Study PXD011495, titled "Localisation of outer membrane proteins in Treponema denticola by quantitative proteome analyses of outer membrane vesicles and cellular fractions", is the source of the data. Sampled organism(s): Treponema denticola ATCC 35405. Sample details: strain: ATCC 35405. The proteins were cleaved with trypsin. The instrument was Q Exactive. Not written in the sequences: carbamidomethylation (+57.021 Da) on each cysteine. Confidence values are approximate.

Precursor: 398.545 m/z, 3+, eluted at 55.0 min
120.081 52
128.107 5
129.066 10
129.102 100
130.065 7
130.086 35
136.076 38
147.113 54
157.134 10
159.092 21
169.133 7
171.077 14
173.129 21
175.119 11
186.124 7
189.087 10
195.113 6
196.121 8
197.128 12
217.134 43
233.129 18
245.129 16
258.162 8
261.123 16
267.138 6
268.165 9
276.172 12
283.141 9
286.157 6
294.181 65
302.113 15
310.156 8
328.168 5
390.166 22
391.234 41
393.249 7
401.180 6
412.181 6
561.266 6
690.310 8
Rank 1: DGKPYEIPFK
Estimated probability: 99%
Share of listed intensity explained: 72%
Bonds covered: 5 of 9
Organism: Treponema denticola
Measured neutral mass: 1192.613 Da
Order taken from the database: D1-Y5
What each peak is:
| m/z | ion |
|---|---|
| 129.102 | y1-H2O |
| 294.181 | y2 |
| 147.113 | y1 |
| 120.081 | F immonium |
| 217.134 | int. PF-CO |
| 391.234 | y3 |
| 136.076 | Y immonium |
| 130.086 | y1-NH3 |
| 390.166 | int. PYE |
| 233.129 | int. PY-CO |
| 245.129 | int. PF |
| 261.123 | int. PY |
| 276.172 | y2-H2O |
| 283.141 | b3-H2O |
| 196.121 | y3(2+) |
| 690.310 | b6 |
| 186.124 | int. GK |
| 561.266 | b5 |